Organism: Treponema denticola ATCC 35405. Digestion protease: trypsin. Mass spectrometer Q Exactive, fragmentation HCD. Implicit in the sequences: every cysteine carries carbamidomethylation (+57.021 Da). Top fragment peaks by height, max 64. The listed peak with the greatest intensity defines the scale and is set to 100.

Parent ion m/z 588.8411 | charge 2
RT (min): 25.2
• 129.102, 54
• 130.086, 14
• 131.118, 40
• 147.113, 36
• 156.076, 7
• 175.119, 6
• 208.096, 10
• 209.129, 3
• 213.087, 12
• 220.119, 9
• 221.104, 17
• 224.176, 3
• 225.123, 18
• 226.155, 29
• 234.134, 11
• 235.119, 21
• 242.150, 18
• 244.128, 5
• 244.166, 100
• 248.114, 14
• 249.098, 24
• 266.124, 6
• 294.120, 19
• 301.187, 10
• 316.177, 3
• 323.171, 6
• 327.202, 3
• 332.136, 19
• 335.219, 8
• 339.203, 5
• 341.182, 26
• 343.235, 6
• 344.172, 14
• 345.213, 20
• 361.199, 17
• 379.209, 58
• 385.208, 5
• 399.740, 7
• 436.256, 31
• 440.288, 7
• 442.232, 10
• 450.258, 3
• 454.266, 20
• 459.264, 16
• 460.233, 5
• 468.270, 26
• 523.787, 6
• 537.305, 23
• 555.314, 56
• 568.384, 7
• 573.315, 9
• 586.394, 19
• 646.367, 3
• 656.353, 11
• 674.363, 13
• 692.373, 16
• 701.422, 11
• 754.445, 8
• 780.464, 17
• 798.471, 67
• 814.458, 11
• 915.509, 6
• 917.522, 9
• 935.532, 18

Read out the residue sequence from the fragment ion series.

The neutral mass calculated from the precursor m/z 588.8411 and charge 2+ is 1175.668 Da.

Here is the y series, read from the C-terminus and starting from water plus a proton (19.018):
y1 147.113: +128.095 = K
y2 244.166: +97.053 = P
y3 345.213: +101.047 = T
y5 586.394: +241.181 = a mass that would fit K + L/I
y6 701.422: +115.028 = D
y7 798.471: +97.049 = P
y8 935.532: +137.061 = H
MH+ minus the last y ion: 241.14 = a mass that would fit L/I + Q

b series, reading in from the N-terminus, initial value a proton (1.007):
b2 242.150: +241.143 = a mass that would fit L/I + Q
b3 379.209: +137.059 = H

Reading, N- to C-terminus: [241.143]HPD[241.181]TPK (unresolved stretches are given as masses).

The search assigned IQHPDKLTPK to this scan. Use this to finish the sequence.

- IQ: calculated 241.143, observed 241.143
- KL: calculated 241.179, observed 241.181
Total: 1175.666 Da calculated, 1175.668 Da from the precursor.

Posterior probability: 99%
What each peak is:
  147.11 y1
  244.17 y2
  345.21 y3
  586.39 y5
  701.42 y6
  798.47 y7
  399.74 y7²⁺
  935.53 y8
  468.27 y8²⁺
  242.15 b2
  379.21 b3
  129.10 y1-H2O
  130.09 y1-NH3
  226.16 y2-H2O
  327.20 y3-H2O
  440.29 y4-H2O
  568.38 y5-H2O
  780.46 y7-H2O
  917.52 y8-H2O
  459.26 y8-H2O²⁺
  523.79 y9-NH3²⁺
  225.12 b2-NH3
  361.20 b3-H2O
  814.46 b7-H2O
  915.51 b8-H2O
  213.09 internal PD
  235.12 internal HP
  244.13 internal DK
  266.12 internal QH
  341.18 internal PDK
  343.24 internal KLT
  454.27 internal PDKL
  555.31 internal PDKLT